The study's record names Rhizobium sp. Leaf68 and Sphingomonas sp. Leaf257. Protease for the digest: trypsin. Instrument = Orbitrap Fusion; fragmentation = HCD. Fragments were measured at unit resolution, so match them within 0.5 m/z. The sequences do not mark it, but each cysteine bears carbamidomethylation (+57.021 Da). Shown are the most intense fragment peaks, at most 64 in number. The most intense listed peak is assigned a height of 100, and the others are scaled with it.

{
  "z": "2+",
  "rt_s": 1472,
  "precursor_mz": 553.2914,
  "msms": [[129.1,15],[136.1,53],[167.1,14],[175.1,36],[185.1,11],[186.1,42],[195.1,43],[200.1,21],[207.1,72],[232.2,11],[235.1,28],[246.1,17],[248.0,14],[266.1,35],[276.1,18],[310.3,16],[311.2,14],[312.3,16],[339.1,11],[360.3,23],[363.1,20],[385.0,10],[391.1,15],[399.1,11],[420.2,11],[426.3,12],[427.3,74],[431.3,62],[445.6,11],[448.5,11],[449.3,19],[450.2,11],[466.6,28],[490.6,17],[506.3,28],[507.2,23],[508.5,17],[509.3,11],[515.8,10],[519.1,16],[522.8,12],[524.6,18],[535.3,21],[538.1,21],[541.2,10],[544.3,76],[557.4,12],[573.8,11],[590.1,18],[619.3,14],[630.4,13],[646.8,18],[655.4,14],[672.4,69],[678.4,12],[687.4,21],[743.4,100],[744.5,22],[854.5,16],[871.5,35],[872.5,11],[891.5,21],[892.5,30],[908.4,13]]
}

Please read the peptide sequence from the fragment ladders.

For the precursor at m/z 553.2914 in charge state 2+, the neutral mass is 1104.568 Da.

Start at 19.018 (water plus a proton) and follow the y series from the C-terminus:
y1 175.1: +156.1 = R
y2 246.1: +71.0 = A
y3 360.3: +114.2 = N
y4 431.3: +71.0 = A
y6 672.4: +241.1 = a gap (could be K/Q + L/I, in either order)
y7 743.4: +71.0 = A
y8 871.5: +128.1 = K/Q
From: last y ion; to: whole peptide (MH+); difference: 234.1 = a gap (could be A + Y, or F + S, or H + P, or M(+15.99) + S, in either order)

Reading the b ions from the N-terminus, with a proton (1.007) as the start:
b2 235.1: +234.1 = a gap (could be A + Y, or F + S, or H + P, or M(+15.99) + S, in either order)
b3 363.1: +128.0 = K/Q

Reading, N- to C-terminus: [234.1](K/Q)A[241.1]ANAR (unresolved stretches are given as masses).

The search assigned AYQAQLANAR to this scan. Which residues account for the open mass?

234.1 = AY (calculated 234.100)
241.1 = QL (calculated 241.143)
Its calculated mass is 1104.568 Da, and the precursor gives 1104.568.

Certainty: high, 99%
Annotated peaks:
y7: 743.4
a2: 207.1
y6: 672.4
y4: 431.3
imm Y: 136.1
y1: 175.1
y8: 871.5
b2: 235.1
y3: 360.3
y7 iso1: 744.5
b3: 363.1
y2: 246.1
y8-NH3: 854.5
y6-NH3: 655.4
y8 iso1: 872.5